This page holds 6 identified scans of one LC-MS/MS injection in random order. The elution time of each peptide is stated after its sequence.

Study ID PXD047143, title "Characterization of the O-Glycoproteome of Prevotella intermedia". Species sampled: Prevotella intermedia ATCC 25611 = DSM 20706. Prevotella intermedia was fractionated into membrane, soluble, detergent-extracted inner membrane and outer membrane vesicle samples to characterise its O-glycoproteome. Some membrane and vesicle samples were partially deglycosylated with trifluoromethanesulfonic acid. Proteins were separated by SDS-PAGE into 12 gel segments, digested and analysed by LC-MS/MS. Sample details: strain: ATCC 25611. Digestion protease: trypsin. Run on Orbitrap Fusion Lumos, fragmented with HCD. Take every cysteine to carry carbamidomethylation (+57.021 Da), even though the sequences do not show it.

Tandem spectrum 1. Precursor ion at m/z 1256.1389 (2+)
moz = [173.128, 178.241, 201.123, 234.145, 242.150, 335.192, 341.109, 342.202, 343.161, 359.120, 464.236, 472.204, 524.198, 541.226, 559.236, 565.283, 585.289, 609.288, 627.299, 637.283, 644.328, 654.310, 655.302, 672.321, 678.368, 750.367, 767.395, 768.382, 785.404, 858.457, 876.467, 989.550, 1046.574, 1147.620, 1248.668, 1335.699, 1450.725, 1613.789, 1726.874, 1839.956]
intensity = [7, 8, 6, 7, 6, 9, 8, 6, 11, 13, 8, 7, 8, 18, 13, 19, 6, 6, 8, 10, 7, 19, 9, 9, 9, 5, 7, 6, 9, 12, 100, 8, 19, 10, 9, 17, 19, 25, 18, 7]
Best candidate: SIENDLLLYDSTTGLPTLTETSK
Estimated confidence: very high
Runners-up: -
Assignments:
234.145	y2
335.192	y3
464.236	y4
565.283	y5
678.368	y6
876.467	y8
989.550	y9
1046.574	y10
1147.620	y11
1248.668	y12
1335.699	y13
1450.725	y14
1613.789	y15
1726.874	y16
1839.956	y17
201.123	b2
559.236	b5
672.321	b6
785.404	b7
858.457	y8-H2O
541.226	b5-H2O
654.310	b6-H2O
767.395	b7-H2O
768.382	b7-NH3
173.128	a2
644.328	a6
341.109	END-H2O internal
342.202	DLL internal
343.161	NDL internal
359.120	END internal
472.204	IEND internal
RT: 53.3 min

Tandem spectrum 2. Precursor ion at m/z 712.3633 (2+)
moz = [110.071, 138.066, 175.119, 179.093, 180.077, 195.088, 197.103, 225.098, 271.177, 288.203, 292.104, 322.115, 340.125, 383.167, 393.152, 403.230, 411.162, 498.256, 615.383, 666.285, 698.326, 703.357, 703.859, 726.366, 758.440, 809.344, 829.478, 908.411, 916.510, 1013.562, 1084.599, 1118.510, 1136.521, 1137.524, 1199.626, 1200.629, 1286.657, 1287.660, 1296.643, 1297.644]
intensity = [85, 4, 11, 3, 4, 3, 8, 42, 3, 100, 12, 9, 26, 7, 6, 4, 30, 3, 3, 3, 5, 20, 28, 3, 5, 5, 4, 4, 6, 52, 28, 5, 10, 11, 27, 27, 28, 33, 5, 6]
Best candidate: HSDAPSAE(me)VIDLR
Estimated confidence: high
Runners-up: -
Assignments:
175.119	y1
288.203	y2
403.230	y3
615.383	y5
758.440	y6
829.478	y7
916.510	y8
1013.562	y9
1084.599	y10
1199.626	y11
1286.657	y12
225.098	b2
340.125	b3
411.162	b4
666.285	b7
809.344	b8
908.411	b9
1136.521	b11
271.177	y2-NH3
322.115	b3-H2O
393.152	b4-H2O
1118.510	b11-H2O
197.103	a2
383.167	a4
703.357	precursor-H2O 2+
498.256	PSAE(me)V internal
110.071	imm H
703.859	precursor-H2O 2+ isotope
1137.524	b11 isotope
1200.629	y11 isotope
1287.660	y12 isotope
RT: 32.1 min

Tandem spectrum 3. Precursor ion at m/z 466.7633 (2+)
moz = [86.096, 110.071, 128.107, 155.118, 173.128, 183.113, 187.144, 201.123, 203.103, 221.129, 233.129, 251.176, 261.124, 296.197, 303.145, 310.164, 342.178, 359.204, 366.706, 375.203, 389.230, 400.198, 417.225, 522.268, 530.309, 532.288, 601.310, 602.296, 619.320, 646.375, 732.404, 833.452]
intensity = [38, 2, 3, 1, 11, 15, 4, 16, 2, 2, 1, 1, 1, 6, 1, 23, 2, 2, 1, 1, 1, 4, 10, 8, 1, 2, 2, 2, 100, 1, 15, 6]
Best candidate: VTIPYRPS
Estimated confidence: very high
Runners-up: -
Assignments:
203.103	y2
359.204	y3
522.268	y4
619.320	y5
310.164	y5 2+
732.404	y6
366.706	y6 2+
833.452	y7
417.225	y7 2+
201.123	b2
342.178	y3-NH3
601.310	y5-H2O
602.296	y5-NH3
183.113	b2-H2O
296.197	b3-H2O
173.128	a2
233.129	PY-CO internal
261.124	PY internal
530.309	IPYR internal
86.096	imm L/I
RT: 29.6 min

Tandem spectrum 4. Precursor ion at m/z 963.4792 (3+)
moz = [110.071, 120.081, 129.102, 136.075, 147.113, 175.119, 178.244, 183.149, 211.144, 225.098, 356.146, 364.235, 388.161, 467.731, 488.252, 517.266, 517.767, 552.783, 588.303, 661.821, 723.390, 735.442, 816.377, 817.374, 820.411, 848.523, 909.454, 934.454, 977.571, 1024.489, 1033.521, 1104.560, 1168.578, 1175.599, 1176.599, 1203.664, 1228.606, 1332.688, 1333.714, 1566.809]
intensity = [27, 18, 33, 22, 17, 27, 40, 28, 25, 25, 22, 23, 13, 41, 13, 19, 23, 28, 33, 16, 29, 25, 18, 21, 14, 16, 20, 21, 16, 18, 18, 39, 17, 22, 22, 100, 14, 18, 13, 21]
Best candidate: LIHHN(deam)GFNVAAM(ox)SFEPEEIFAEIKK
Estimated confidence: high
Runners-up: LIHHNGFN(deam)VAAM(ox)SFEPEEIFAEIKK - very low
Localization is not certain.
Assignments under the best match:
147.113	y1
735.442	y6
848.523	y7
977.571	y8
1203.664	y10
1566.809	y13
364.235	b3
820.411	b7
934.454	b8
467.731	b8 2+
1033.521	b9
517.266	b9 2+
1104.560	b10
552.783	b10 2+
1175.599	b11
588.303	b11 2+
661.821	b12 2+
129.102	y1-H2O
356.146	EPE internal
110.071	imm H
120.081	imm F
517.767	b9 2+ isotope
1176.599	b11 isotope
RT: 45.3 min

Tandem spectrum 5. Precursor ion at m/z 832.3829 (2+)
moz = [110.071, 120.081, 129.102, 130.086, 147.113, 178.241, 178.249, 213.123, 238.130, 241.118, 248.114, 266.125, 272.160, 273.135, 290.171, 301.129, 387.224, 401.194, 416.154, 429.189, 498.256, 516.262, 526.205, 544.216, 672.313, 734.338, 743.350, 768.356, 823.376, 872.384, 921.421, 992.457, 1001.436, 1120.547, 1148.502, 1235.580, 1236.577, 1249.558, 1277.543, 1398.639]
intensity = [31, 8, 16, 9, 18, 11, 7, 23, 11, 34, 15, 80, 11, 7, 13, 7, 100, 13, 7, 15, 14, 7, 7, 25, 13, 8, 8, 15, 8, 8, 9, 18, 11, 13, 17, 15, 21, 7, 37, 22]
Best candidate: AGHYDKAEEFEPE(me)K
Estimated confidence: high
Runners-up: -
Assignments:
147.113	y1
290.171	y2
387.224	y3
516.262	y4
921.421	y7
992.457	y8
1120.547	y9
1235.580	y10
1398.639	y11
768.356	y12 2+
266.125	b3
429.189	b4
544.216	b5
672.313	b6
743.350	b7
872.384	b8
1001.436	b9
1148.502	b10
1277.543	b11
129.102	y1-H2O
130.086	y1-NH3
272.160	y2-H2O
498.256	y4-H2O
248.114	b3-H2O
526.205	b5-H2O
238.130	a3
401.194	a4
823.376	precursor-H2O 2+
213.123	PE(me)-CO internal
241.118	PE(me) internal
273.135	HY-CO internal
301.129	HY internal
416.154	HYD internal
110.071	imm H
120.081	imm F
1236.577	y10 isotope
RT: 23.7 min

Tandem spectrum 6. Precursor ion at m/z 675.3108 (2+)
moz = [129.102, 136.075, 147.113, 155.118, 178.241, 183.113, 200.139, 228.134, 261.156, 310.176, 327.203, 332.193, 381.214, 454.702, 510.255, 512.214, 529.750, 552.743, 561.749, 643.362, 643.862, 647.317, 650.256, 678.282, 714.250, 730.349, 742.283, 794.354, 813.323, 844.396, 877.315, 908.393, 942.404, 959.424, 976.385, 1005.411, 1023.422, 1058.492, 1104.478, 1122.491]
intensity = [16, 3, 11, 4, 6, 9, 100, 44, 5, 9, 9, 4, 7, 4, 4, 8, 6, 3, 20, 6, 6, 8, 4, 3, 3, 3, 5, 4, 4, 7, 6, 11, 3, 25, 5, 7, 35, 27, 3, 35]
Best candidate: NIVN(deam)NM(ox)HEAYK
Estimated confidence: very high
Runners-up: -
Assignments:
147.113	y1
310.176	y2
381.214	y3
510.255	y4
647.317	y5
794.354	y6
908.393	y7
454.702	y7 2+
1023.422	y8
512.214	y8 2+
1122.491	y9
561.749	y9 2+
228.134	b2
327.203	b3
129.102	y1-H2O
730.349	y6-CH4SO
844.396	y7-CH4SO
959.424	y8-CH4SO
1005.411	y8-H2O
1058.492	y9-CH4SO
1104.478	y9-H2O
529.750	y9-CH4SO 2+
552.743	y9-H2O 2+
200.139	a2
136.075	imm Y
RT: 21.5 min